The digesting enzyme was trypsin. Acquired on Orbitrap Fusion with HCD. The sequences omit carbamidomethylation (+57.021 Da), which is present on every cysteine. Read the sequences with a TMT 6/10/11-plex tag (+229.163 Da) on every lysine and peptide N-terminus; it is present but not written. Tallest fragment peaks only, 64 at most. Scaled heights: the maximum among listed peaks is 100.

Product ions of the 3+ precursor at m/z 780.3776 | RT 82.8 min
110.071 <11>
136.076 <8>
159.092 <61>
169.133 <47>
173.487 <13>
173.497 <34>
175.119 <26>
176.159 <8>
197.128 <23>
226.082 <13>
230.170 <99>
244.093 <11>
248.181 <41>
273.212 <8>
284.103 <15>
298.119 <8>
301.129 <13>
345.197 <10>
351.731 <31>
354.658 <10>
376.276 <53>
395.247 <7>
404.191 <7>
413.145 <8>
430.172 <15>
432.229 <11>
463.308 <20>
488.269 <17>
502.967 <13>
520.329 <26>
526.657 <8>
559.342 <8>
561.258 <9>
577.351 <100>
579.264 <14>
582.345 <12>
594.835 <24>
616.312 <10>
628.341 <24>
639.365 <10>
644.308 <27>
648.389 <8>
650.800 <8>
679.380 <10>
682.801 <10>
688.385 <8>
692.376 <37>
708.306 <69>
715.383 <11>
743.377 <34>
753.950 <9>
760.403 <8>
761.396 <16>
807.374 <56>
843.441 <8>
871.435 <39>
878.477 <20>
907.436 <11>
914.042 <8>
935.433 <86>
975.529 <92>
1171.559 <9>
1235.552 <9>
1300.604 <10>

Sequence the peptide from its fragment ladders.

A precursor at m/z 780.3776 with charge 3+ means a neutral mass of 2338.111 Da.

y series, C-terminal residue first, counted from water plus a proton (19.018):
y1 376.276: +357.258 = K(+229.16)
y2 463.308: +87.032 = S
y3 520.329: +57.021 = G
y4 577.351: +57.022 = G
y5 692.376: +115.025 = D
y7 878.477: +186.101 = a gap consistent with S + V
y8 975.529: +97.052 = P
Intact peptide (MH+) less the final y ion: 1363.59 = a stretch that the mass alone does not identify

Stepping through the b ions from the N-terminus, beginning from a proton (1.007):
b1 345.197: +344.190 = D with the terminal +229.16
b2 432.229: +87.032 = S
b3 579.264: +147.035 = M(+15.99)
b4 708.306: +129.042 = E
b5 807.374: +99.068 = V
b6 935.433: +128.059 = Q
b8 1235.552: +300.119 = a gap consistent with H + Y, or N + W

Given the precursor mass, the b ion at 1235.552 and the y ion at 975.529 break bonds that are 129.04 apart: E

Putting the steps together: DSM[Oxidation]EVQ{300.119}EP{186.101}DGGSK. This is not a full sequence.

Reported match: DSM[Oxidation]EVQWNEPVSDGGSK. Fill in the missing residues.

WN accounts for the 300.119 gap (calc. 300.122).
VS accounts for the 186.101 gap (calc. 186.100).
Whole peptide: calculated 2338.115 Da, measured 2338.111.

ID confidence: firm
Peak labels: 376.28 [y(1)]; 463.31 [y(2)]; 520.33 [y(3)]; 577.35 [y(4)]; 692.38 [y(5)]; 878.48 [y(7)]; 975.53 [y(8)]; 488.27 [y(8)(2+)]; 345.20 [b(1)]; 432.23 [b(2)]; 579.26 [b(3)]; 708.31 [b(4)]; 807.37 [b(5)]; 935.43 [b(6)]; 1235.55 [b(8)]; 559.34 [y(4)-H2O]; 761.40 [y(6)-H2O]; 561.26 [b(3)-H2O]; 644.31 [b(4)-CH4SO]; 743.38 [b(5)-CH4SO]; 871.44 [b(6)-CH4SO]; 1171.56 [b(8)-CH4SO]; 1300.60 [b(9)-CH4SO]; 907.44 [a(6)]; 169.13 [internal-PV-CO]; 197.13 [internal-PV]; 226.08 [internal-NE-H2O]; 244.09 [internal-NE]; 301.13 [internal-WN]; 430.17 [internal-WNE]; 159.09 [imm W]; 230.17 [tag ion]